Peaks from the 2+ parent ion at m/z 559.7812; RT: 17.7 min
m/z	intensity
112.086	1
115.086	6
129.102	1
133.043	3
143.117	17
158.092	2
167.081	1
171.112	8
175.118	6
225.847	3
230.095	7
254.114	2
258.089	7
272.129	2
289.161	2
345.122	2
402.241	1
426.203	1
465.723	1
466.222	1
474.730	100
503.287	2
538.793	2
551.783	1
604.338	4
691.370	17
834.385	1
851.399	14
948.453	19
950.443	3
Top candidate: AVPC[Carbamidomethyl]STTINR (0.99)
Formula: C45H79N15O16S; Theoretical neutral mass: 1117.5550 Da; Protein: SWI/SNF-related matrix-associated actin-dependent regulator of chromatin subfamily B member 1 (SMARCB1, Q12824); Location: 144-153; Peptide ends: one end was not made by the enzyme
Ion assignments:
175.12 y1
289.16 y2
402.24 y3
503.29 y4
604.34 y5
691.37 y6
851.40 y7
426.20 y7++
948.45 y8
474.73 y8++
171.11 b2
158.09 y1-NH3
465.72 y8-H2O++
143.12 a2
230.10 internal-PC[Carbamidomethyl]-CO
258.09 internal-PC[Carbamidomethyl]
345.12 internal-PC[Carbamidomethyl]S
112.09 immonium R-NH3
133.04 immonium C(cam)

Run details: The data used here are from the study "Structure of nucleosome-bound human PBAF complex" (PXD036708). The biological source of the sample is Homo sapiens. Conditions of this sample: strain: Expi293F; material: purified recombinant PBAF complex bound to acetylated nucleosome; treatment: DSS cross-linking with ADP-BeF3. Digestion enzyme: trypsin. MS2 spectra: HCD, acquired on Q Exactive.